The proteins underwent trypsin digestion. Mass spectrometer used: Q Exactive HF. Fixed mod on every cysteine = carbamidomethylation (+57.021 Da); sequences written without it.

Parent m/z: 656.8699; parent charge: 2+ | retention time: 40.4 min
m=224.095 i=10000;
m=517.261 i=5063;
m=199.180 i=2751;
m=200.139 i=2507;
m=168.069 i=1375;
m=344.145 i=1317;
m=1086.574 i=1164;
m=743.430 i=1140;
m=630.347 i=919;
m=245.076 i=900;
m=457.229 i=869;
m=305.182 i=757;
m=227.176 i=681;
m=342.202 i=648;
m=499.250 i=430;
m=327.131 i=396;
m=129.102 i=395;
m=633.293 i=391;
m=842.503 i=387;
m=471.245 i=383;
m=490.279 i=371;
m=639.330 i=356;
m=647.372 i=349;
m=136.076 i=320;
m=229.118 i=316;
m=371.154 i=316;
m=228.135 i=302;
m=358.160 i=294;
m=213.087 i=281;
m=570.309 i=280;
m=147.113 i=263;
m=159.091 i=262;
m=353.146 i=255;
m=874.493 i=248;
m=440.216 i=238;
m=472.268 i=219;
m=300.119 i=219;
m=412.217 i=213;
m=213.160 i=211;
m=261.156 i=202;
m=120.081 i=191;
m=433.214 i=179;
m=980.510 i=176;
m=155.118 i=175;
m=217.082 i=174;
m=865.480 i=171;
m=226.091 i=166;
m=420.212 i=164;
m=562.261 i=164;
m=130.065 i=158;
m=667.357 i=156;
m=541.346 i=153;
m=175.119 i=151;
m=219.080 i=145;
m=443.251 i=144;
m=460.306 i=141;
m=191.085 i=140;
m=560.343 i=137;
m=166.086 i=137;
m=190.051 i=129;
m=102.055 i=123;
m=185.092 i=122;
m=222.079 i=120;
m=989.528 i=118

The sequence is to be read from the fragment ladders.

The precursor, m/z 656.8699 with charge state 2+, has neutral mass 1311.725 Da.

With water plus a proton (19.018) as the starting point, the y ladder from the C-terminus reads:
y1 147.113: +128.095 = K
y3 305.182: +158.069 = possibly A + S, or G + T (order not shown)
y4 420.212: +115.030 = D
y5 517.261: +97.049 = P
y6 630.347: +113.086 = L/I
y7 743.430: +113.083 = L/I
y8 842.503: +99.073 = V
y10 1086.574: +244.071 = possibly D + E, or M(+15.99) + P (order not shown)
From the end of the y ladder to the whole peptide (MH+): 226.16 = a gap consistent with L/I + L/I

b series from the N-terminal end, starting value H+ (1.007):
b2 227.176: +226.169 = a gap consistent with L/I + L/I
b3 342.202: +115.026 = D
b4 471.245: +129.043 = E
b5 570.309: +99.064 = V

Together the steps give {226.169}DEVLLPD{158.069}K, with each open stretch written as its mass. I and L are not distinguished.

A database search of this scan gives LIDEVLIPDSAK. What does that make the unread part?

LI weighs 226.168, for the gap of 226.169.
SA weighs 158.069, for the gap of 158.069.
The whole peptide comes to 1311.729 Da, against 1311.725 measured.

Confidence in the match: secure
Fragment ions: 102.055: E immonium, 129.102: y1-H2O, 147.113: y1, 199.180: a2, 200.139: y2-H2O, 227.176: b2, 300.119: int PDS, 305.182: y3, 342.202: b3, 344.145: int DEV, 358.160: int IDE, 371.154: int PDSA, 420.212: y4, 443.251: a4, 457.229: int IDEV, 471.245: b4, 499.250: y5-H2O, 517.261: y5, 570.309: b5, 630.347: y6, 743.430: y7, 842.503: y8, 1086.574: y10